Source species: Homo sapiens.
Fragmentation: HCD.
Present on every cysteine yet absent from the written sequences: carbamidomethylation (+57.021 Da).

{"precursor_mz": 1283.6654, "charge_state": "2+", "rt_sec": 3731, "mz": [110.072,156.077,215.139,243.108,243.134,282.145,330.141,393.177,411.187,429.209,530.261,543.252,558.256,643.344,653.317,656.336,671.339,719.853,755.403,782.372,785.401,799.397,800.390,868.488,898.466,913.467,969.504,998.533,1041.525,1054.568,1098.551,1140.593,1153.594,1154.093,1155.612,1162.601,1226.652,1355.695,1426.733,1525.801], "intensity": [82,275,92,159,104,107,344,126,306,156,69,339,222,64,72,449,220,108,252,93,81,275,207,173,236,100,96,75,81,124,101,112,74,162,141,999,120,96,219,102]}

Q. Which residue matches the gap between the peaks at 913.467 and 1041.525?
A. Gap: 128.058 | Match: glutamine (Q) | Residue mass: 128.059

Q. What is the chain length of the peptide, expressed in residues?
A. It contains 23 residues.

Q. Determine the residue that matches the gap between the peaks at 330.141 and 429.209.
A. Gap: 99.068 | Match: valine (V) | Residue mass: 99.068

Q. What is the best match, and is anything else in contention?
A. ELPPSEFLQVAEATWLVLNVSSH, probability 99%

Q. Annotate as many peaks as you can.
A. y21++ 1162.601, y6+ 656.336, y3+ 330.141, y5+ 543.252, internal PPSE 411.187, y1+ 156.077, y7+ 755.403, internal PPSEF 558.256, internal PPSEFL 671.339, y13+ 1426.733, y8+ 868.488, y21-NH3++ 1154.093, y2+ 243.108, y4+ 429.209, y10+ 1155.612, y9+ 1054.568, y11+ 1226.652, b10+ 1140.593, internal PPS 282.145, b2+ 243.134, y14+ 1525.801, b8+ 913.467, y12+ 1355.695, b7-H2O+ 782.372, a2+ 215.139, imm(H) 110.072, b9+ 1041.525, y21-H2O++ 1153.594, b6+ 653.317